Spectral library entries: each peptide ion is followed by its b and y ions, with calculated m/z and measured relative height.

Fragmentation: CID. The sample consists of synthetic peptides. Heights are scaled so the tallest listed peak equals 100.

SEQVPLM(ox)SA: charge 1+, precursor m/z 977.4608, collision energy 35
<peak mz="324.122" i="3.0"/> = y3+, <peak mz="534.259" i="100.0"/> = y5+, <peak mz="633.328" i="8.0"/> = y6+, <peak mz="654.346" i="3.0"/> = b6+, <peak mz="761.386" i="5.0"/> = y7+,
<peak mz="801.381" i="20.0"/> = b7+, <peak mz="888.413" i="12.0"/> = b8+

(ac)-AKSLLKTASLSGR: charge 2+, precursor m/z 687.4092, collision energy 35
<peak mz="242.150" i="5.0"/> = b2+, <peak mz="295.666" i="2.0"/> = y6++, <peak mz="319.172" i="7.0"/> = y3+, <peak mz="329.182" i="9.0"/> = b3+, <peak mz="410.238" i="1.0"/> = y8++,
<peak mz="428.269" i="1.0"/> = b8++, <peak mz="432.257" i="6.0"/> = y4+, <peak mz="442.266" i="30.0"/> = b4+, <peak mz="466.780" i="1.0"/> = y9++, <peak mz="519.289" i="21.0"/> = y5+,
<peak mz="523.322" i="1.0"/> = y10++, <peak mz="528.327" i="3.0"/> = b10++, <peak mz="555.350" i="14.0"/> = b5+, <peak mz="566.838" i="35.0"/> = y11++, <peak mz="590.326" i="37.0"/> = y6+,
<peak mz="630.885" i="31.0"/> = y12++, <peak mz="691.373" i="9.0"/> = y7+, <peak mz="784.493" i="7.0"/> = b7+, <peak mz="819.468" i="100.0"/> = y8+, <peak mz="855.530" i="9.0"/> = b8+,
<peak mz="932.552" i="52.0"/> = y9+, <peak mz="942.562" i="4.0"/> = b9+, <peak mz="1045.636" i="24.0"/> = y10+, <peak mz="1055.646" i="5.0"/> = b10+, <peak mz="1132.668" i="19.0"/> = y11+,
<peak mz="1142.678" i="2.0"/> = b11+, <peak mz="1199.699" i="2.0"/> = b12+

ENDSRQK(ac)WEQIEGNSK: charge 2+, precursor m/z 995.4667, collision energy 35
<peak mz="348.188" i="2.0"/> = y3+, <peak mz="405.209" i="15.0"/> = y4+, <peak mz="534.252" i="13.0"/> = y5+, <peak mz="602.253" i="3.0"/> = b5+, <peak mz="630.815" i="2.0"/> = y10++,
<peak mz="647.336" i="9.0"/> = y6+, <peak mz="728.844" i="2.0"/> = b11++, <peak mz="730.311" i="3.0"/> = b6+, <peak mz="772.894" i="2.0"/> = y12++, <peak mz="775.394" i="9.0"/> = y7+,
<peak mz="793.366" i="2.0"/> = b12++, <peak mz="816.410" i="100.0"/> = y13++, <peak mz="873.924" i="6.0"/> = y14++, <peak mz="878.898" i="1.0"/> = b14++, <peak mz="900.417" i="14.0"/> = b7+,
<peak mz="904.437" i="11.0"/> = y8+, <peak mz="922.414" i="6.0"/> = b15++, <peak mz="930.945" i="21.0"/> = y15++, <peak mz="1086.496" i="15.0"/> = b8+, <peak mz="1090.516" i="11.0"/> = y9+,
<peak mz="1215.539" i="22.0"/> = b9+, <peak mz="1260.622" i="5.0"/> = y10+, <peak mz="1343.597" i="16.0"/> = b10+, <peak mz="1388.680" i="3.0"/> = y11+, <peak mz="1456.682" i="22.0"/> = b11+,
<peak mz="1585.724" i="25.0"/> = b12+, <peak mz="1642.746" i="4.0"/> = b13+, <peak mz="1756.789" i="5.0"/> = b14+, <peak mz="1843.821" i="1.0"/> = b15+

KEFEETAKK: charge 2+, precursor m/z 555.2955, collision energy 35
<peak mz="258.145" i="34.0"/> = b2+, <peak mz="267.632" i="1.0"/> = b4++, <peak mz="275.208" i="10.0"/> = y2+, <peak mz="288.671" i="5.0"/> = y5++, <peak mz="332.153" i="2.0"/> = b5++,
<peak mz="346.245" i="28.0"/> = y3+, <peak mz="353.193" i="3.0"/> = y6++, <peak mz="382.677" i="18.0"/> = b6++, <peak mz="405.213" i="23.0"/> = b3+, <peak mz="418.195" i="3.0"/> = b7++,
<peak mz="426.727" i="10.0"/> = y7++, <peak mz="447.293" i="38.0"/> = y4+, <peak mz="482.243" i="14.0"/> = b8++, <peak mz="491.248" i="25.0"/> = y8++, <peak mz="534.256" i="29.0"/> = b4+,
<peak mz="576.335" i="27.0"/> = y5+, <peak mz="663.298" i="10.0"/> = b5+, <peak mz="705.378" i="36.0"/> = y6+, <peak mz="764.346" i="61.0"/> = b6+, <peak mz="835.383" i="24.0"/> = b7+,
<peak mz="852.446" i="100.0"/> = y7+, <peak mz="963.478" i="36.0"/> = b8+, <peak mz="981.489" i="26.0"/> = y8+

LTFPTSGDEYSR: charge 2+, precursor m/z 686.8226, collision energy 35
<peak mz="215.139" i="2.0"/> = b2+, <peak mz="362.207" i="2.0"/> = b3+, <peak mz="425.214" i="3.0"/> = y3+, <peak mz="506.223" i="45.0"/> = y9++, <peak mz="554.257" i="3.0"/> = y4+,
<peak mz="560.308" i="1.0"/> = b5+, <peak mz="579.757" i="100.0"/> = y10++, <peak mz="630.281" i="4.0"/> = y11++, <peak mz="647.340" i="3.0"/> = b6+, <peak mz="669.284" i="3.0"/> = y5+,
<peak mz="726.305" i="9.0"/> = y6+, <peak mz="813.337" i="7.0"/> = y7+, <peak mz="819.388" i="2.0"/> = b8+, <peak mz="914.385" i="6.0"/> = y8+, <peak mz="1011.438" i="97.0"/> = y9+,
<peak mz="1158.506" i="12.0"/> = y10+

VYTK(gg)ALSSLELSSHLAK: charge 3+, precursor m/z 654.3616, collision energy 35
<peak mz="218.150" i="2.0"/> = y2+, <peak mz="234.650" i="13.0"/> = y4++, <peak mz="263.139" i="7.0"/> = b2+, <peak mz="331.234" i="3.0"/> = y3+, <peak mz="339.184" i="1.0"/> = b5++,
<peak mz="364.187" i="4.0"/> = b3+, <peak mz="378.224" i="3.0"/> = y7++, <peak mz="395.727" i="2.0"/> = b6++, <peak mz="439.243" i="1.0"/> = b7++, <peak mz="442.745" i="6.0"/> = y8++,
<peak mz="468.293" i="7.0"/> = y4+, <peak mz="482.759" i="1.0"/> = b8++, <peak mz="499.287" i="9.0"/> = y9++, <peak mz="539.301" i="6.0"/> = b9++, <peak mz="542.803" i="7.0"/> = y10++,
<peak mz="555.325" i="20.0"/> = y5+, <peak mz="586.320" i="18.0"/> = y11++, <peak mz="603.822" i="5.0"/> = b10++, <peak mz="606.325" i="6.0"/> = b4+, <peak mz="642.357" i="69.0"/> = y6+,
<peak mz="660.364" i="1.0"/> = b11++, <peak mz="677.362" i="5.0"/> = b5+, <peak mz="678.380" i="26.0"/> = y13++, <peak mz="703.880" i="2.0"/> = b12++, <peak mz="747.396" i="3.0"/> = b13++,
<peak mz="755.441" i="27.0"/> = y7+, <peak mz="790.446" i="7.0"/> = b6+, <peak mz="799.449" i="20.0"/> = y14++, <peak mz="815.925" i="7.0"/> = b14++, <peak mz="849.973" i="100.0"/> = y15++,
<peak mz="872.467" i="8.0"/> = b15++, <peak mz="877.478" i="3.0"/> = b7+, <peak mz="884.484" i="26.0"/> = y8+, <peak mz="907.986" i="7.0"/> = b16++, <peak mz="931.505" i="16.0"/> = y16++,
<peak mz="964.510" i="3.0"/> = b8+, <peak mz="997.568" i="3.0"/> = y9+, <peak mz="1077.594" i="2.0"/> = b9+, <peak mz="1084.600" i="2.0"/> = y10+, <peak mz="1171.632" i="3.0"/> = y11+,
<peak mz="1206.636" i="2.0"/> = b10+

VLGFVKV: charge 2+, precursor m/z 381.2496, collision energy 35
<peak mz="118.086" i="2.0"/> = y1+, <peak mz="213.160" i="35.0"/> = b2+, <peak mz="246.181" i="2.0"/> = y2+, <peak mz="270.181" i="4.0"/> = b3+, <peak mz="275.173" i="1.0"/> = y5++,
<peak mz="322.710" i="8.0"/> = b6++, <peak mz="331.715" i="2.0"/> = y6++, <peak mz="345.250" i="13.0"/> = y3+, <peak mz="417.250" i="2.0"/> = b4+, <peak mz="492.318" i="3.0"/> = y4+,
<peak mz="516.318" i="3.0"/> = b5+, <peak mz="549.340" i="100.0"/> = y5+, <peak mz="644.413" i="5.0"/> = b6+, <peak mz="662.424" i="5.0"/> = y6+

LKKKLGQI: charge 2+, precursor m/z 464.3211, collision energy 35
<peak mz="242.186" i="15.0"/> = b2+, <peak mz="317.182" i="1.0"/> = y3+, <peak mz="370.281" i="4.0"/> = b3+, <peak mz="398.774" i="33.0"/> = b7++, <peak mz="407.779" i="100.0"/> = y7++,
<peak mz="430.266" i="3.0"/> = y4+, <peak mz="498.376" i="2.0"/> = b4+, <peak mz="558.361" i="12.0"/> = y5+, <peak mz="611.460" i="4.0"/> = b5+, <peak mz="668.482" i="4.0"/> = b6+,
<peak mz="686.456" i="62.0"/> = y6+, <peak mz="796.540" i="1.0"/> = b7+, <peak mz="814.551" i="3.0"/> = y7+

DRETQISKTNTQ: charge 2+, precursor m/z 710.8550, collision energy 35
<peak mz="248.124" i="4.6"/> = y2+, <peak mz="272.135" i="2.3"/> = b2+, <peak mz="396.217" i="2.3"/> = y7++, <peak mz="401.178" i="6.9"/> = b3+, <peak mz="415.704" i="1.1"/> = b7++,
<peak mz="463.215" i="1.1"/> = y4+, <peak mz="479.751" i="3.4"/> = b8++, <peak mz="502.226" i="10.3"/> = b4+, <peak mz="530.275" i="3.4"/> = b9++, <peak mz="575.291" i="5.7"/> = y10++,
<peak mz="587.297" i="26.4"/> = b10++, <peak mz="591.310" i="13.8"/> = y5+, <peak mz="630.284" i="42.5"/> = b5+, <peak mz="637.820" i="21.8"/> = b11++, <peak mz="653.341" i="65.5"/> = y11++,
<peak mz="678.342" i="66.7"/> = y6+, <peak mz="743.368" i="100.0"/> = b6+, <peak mz="791.426" i="5.7"/> = y7+, <peak mz="830.400" i="42.5"/> = b7+, <peak mz="919.484" i="1.1"/> = y8+,
<peak mz="958.495" i="59.8"/> = b8+, <peak mz="1020.532" i="2.3"/> = y9+, <peak mz="1059.543" i="8.0"/> = b9+, <peak mz="1149.575" i="2.3"/> = y10+, <peak mz="1173.586" i="8.0"/> = b10+